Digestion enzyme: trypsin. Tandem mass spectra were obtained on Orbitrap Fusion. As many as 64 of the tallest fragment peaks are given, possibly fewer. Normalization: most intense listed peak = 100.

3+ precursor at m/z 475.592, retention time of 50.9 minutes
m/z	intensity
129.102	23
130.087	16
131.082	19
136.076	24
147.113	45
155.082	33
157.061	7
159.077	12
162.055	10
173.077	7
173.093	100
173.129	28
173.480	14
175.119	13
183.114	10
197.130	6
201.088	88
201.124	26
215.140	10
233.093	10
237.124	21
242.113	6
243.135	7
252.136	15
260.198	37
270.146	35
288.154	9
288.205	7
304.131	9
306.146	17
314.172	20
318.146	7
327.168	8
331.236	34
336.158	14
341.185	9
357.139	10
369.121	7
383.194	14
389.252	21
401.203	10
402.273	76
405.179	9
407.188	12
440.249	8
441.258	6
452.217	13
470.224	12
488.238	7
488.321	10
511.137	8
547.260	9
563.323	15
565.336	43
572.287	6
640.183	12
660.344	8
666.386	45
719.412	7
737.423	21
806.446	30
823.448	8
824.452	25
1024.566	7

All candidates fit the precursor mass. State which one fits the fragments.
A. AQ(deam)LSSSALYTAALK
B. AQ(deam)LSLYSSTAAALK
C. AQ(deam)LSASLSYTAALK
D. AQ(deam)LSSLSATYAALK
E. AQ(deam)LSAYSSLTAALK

Selected: D, AQ(deam)LSSLSATYAALK.

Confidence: high, 98%
Peaks accounted for: 173.093 a2, 201.088 b2, 402.273 y4, 666.386 y6, 147.113 y1, 565.336 y5, 260.198 y2, 270.146 int. LSS-H2O, 331.236 y3, 806.446 y8-H2O, 173.129 int. LS-CO, 201.124 int. LS, 824.452 y8, 136.076 Y immonium, 129.102 y1-H2O, 737.423 y7, 314.172 b3, 131.082 int. SA-CO, 306.146 int. YAA, 130.087 y1-NH3, 383.194 b4-H2O, 336.158 int. ATY, 159.077 int. SA, 470.224 b5-H2O, 183.114 int. LS-H2O, 215.140 int. Q(deam)L-CO, 401.203 b4, 288.154 int. LSS, 318.146 int. ATY-H2O, 719.412 y7-H2O, 243.135 int. Q(deam)L, 1024.566 y10, 488.238 b5